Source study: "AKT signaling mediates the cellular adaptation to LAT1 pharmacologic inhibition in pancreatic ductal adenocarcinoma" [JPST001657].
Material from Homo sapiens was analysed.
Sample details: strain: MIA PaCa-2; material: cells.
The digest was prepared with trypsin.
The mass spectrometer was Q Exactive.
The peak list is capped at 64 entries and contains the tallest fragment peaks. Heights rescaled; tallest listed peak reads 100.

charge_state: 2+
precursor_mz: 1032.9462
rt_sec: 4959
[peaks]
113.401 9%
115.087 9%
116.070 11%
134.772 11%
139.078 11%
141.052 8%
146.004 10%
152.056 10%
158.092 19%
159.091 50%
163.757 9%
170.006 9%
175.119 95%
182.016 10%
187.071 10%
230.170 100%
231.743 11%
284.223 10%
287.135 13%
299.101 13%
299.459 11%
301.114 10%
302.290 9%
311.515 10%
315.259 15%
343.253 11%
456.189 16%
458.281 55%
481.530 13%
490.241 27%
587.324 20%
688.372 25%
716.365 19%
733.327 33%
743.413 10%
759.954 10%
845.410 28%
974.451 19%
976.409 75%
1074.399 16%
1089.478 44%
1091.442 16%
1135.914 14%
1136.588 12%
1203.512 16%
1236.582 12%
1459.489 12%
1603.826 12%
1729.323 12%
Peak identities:
mz,ion
175.119,y1 +R
490.241,y3 +WE
733.327,y6 +GGE
976.409,y8 +NE
1091.442,y9 +D
343.253,b1 +(tmt)-L
458.281,b2 +D
587.324,b3 +E
716.365,b4 +E
845.410,b5 +E
974.451,b6 +E
1089.478,b7 +D
1203.512,b8 +N
158.092,y1-NH3
287.135,y2-NH3
315.259,a1
688.372,a4
187.071,internal-EG
301.114,internal-NEG
159.091,imm(W)
230.170,intact tag
Proposed peptide: (tmt)-LDEEEEDNEGGEWER
Match probability: 99%
Modified residues: a TMT 6/10/11-plex tag on the N-terminus; Theoretical neutral mass: 2063.8759 Da; Mass error: +1.0 ppm; Cleavages seen: 11 of 14; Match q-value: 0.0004; From protein: Eukaryotic translation initiation factor 3 subunit C (EIF3C, Q99613); Protein positions: 289-303; Neutral mass: 2063.878 Da; Residues whose order the peaks leave open: G10-E12, W13-E14